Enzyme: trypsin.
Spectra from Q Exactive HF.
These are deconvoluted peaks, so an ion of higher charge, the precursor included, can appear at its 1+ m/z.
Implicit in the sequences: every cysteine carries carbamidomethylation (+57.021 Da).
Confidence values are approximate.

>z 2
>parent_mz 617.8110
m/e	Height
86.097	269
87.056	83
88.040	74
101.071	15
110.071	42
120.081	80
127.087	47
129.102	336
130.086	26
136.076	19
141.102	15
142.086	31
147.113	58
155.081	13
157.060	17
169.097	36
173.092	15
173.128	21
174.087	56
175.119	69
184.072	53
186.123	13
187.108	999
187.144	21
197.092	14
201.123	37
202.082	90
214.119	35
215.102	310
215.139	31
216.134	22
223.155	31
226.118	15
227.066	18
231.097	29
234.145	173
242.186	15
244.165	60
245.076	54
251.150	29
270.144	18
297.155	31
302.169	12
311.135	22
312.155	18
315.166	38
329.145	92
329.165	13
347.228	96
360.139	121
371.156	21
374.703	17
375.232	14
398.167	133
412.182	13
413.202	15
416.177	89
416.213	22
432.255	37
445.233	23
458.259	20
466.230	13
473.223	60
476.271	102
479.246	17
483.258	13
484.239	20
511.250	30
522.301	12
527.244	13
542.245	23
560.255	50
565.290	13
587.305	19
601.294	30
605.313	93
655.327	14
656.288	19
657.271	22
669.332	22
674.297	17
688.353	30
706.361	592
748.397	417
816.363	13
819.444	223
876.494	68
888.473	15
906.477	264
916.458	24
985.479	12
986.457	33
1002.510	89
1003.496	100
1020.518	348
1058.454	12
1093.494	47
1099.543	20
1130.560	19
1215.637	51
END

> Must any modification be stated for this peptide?
None to report.

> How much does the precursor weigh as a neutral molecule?
The calculation (m/z − 1.00728) × 2 returns 1233.607 Da.

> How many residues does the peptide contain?
The peptide is 11 residues long.

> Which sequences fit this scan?
DVNSITEEISK
Chance of being right: 99%

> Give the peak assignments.
a2 = 187.108; y6 = 706.361; y9 = 1020.518; y1-H2O = 129.102; b2 = 215.102; imm L/I = 86.097; y8 = 906.477; y7 = 819.444; y2 = 234.145; b4-H2O = 398.167; int(TEE) = 360.139; y4 = 476.271; y9-NH3 = 1003.496; y3 = 347.228; y5 = 605.313; b3 = 329.145; int(NS) = 202.082; b4 = 416.177; y9-H2O = 1002.510; imm N = 87.056; a1 = 88.040; int(ITEE) = 473.223; y1 = 147.113; int(NS-CO) = 174.087; int(NS-H2O) = 184.072; int(NSI) = 315.166; int(SI) = 201.123; int(VN) = 214.119; int(NSI-H2O) = 297.155; int(IT) = 215.139; y6-H2O = 688.353; b5-H2O = 511.250; int(TE) = 231.097; y1-NH3 = 130.086; y8-NH3++ = 445.233; b3-H2O = 311.135; int(NSIT) = 416.213; y2-H2O = 216.134; int(SI-CO) = 173.128; int(IT-CO) = 187.144; y4-H2O = 458.259; y5-H2O = 587.305; y8-H2O = 888.473; b2-H2O = 197.092; int(VN-CO) = 186.123; int(SIT) = 302.169

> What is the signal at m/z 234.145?
m/z 234.145 is due to y2, that is, the last 2 residues (SK), charge 1+.